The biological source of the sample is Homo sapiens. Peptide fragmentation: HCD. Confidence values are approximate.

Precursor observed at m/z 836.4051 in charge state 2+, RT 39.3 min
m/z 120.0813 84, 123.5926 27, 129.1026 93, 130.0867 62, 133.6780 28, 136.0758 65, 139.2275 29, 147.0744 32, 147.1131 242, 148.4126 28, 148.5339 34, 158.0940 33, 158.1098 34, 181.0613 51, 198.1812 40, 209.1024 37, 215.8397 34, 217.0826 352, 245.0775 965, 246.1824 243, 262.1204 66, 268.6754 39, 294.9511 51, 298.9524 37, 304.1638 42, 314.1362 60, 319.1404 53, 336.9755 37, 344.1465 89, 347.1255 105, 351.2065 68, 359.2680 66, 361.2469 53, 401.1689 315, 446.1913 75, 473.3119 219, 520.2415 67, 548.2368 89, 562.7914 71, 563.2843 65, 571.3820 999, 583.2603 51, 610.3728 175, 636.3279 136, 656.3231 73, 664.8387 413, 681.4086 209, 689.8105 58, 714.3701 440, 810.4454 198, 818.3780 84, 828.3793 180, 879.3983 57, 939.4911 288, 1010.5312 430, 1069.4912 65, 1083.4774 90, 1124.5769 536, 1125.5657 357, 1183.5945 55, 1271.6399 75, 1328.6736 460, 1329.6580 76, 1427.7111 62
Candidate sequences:
1. DEVGFNAEEAHNIVK | 99%
Modified residues: none
Formula: C72H110N20O26
Theoretical neutral mass: 1670.7900 Da
Error: +3.4 ppm
Cleavages seen: 13 of 14
From protein: Dynein light chain Tctex-type 3 (DYNLT3, P51808)
Position in protein: 9-23
Organism: Homo sapiens
Measured neutral mass: 1670.796 Da
Identified fragments:
ion	m/z
imm(F)	120.0813
y1-H2O	129.1026
y1-NH3	130.0867
y1	147.1131
internal AH	209.1024
a2	217.0826
b2	245.0775
y2	246.1824
internal FN	262.1204
internal GFN	319.1404
b3	344.1465
y3	359.2680
b4	401.1689
y4	473.3119
a5	520.2415
b5	548.2368
y10++	562.7914
y5	610.3728
y11++	636.3279
y12-NH3++	656.3231
y12++	664.8387
y6	681.4086
y13++	714.3701
y7	810.4454
y8	939.4911
y9	1010.5312
y10	1124.5769
y11	1271.6399
y12	1328.6736
y13	1427.7111